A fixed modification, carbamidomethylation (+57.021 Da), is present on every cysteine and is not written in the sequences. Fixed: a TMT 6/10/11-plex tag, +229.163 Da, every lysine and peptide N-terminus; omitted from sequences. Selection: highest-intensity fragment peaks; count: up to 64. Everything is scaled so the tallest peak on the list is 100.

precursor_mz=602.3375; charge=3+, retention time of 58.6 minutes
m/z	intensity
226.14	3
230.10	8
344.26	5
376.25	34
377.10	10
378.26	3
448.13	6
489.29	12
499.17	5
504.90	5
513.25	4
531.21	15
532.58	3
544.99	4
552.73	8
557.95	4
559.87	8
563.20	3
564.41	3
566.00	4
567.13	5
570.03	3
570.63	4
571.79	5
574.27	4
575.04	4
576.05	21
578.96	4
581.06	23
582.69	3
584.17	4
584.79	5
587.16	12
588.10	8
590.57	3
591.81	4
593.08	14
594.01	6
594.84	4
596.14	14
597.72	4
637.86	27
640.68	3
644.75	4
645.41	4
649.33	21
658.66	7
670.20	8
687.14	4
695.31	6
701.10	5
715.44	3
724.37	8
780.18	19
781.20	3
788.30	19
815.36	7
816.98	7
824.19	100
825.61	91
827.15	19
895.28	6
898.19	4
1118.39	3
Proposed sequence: WDRPQIMCIK
Confidence: 99%
Mods: only the fixed ones
Molecular formula: C75[13C]8H135N19[15N]2O19S2
Monoisotopic mass: 1803.9894 Da
Mass error: +0.7 ppm
Cleavages seen: 6 of 9
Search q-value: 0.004
Precursor neutral mass: 1803.991 Da
Peaks accounted for:
- 376.25: y1
- 637.86: y8++
- 649.33: y3
- 531.21: b2
- 489.29: y2
- 377.10: y1 isotope
- 670.20: b3-NH3
- 559.87: y7++
- 695.31: y9++
- 578.96: b7++
- 715.44: b9++

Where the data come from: Sample species: Mus musculus. The enzyme used for digestion was trypsin. Peptides were fragmented with CID. Fragments were measured at unit resolution, so match them within 0.5 m/z.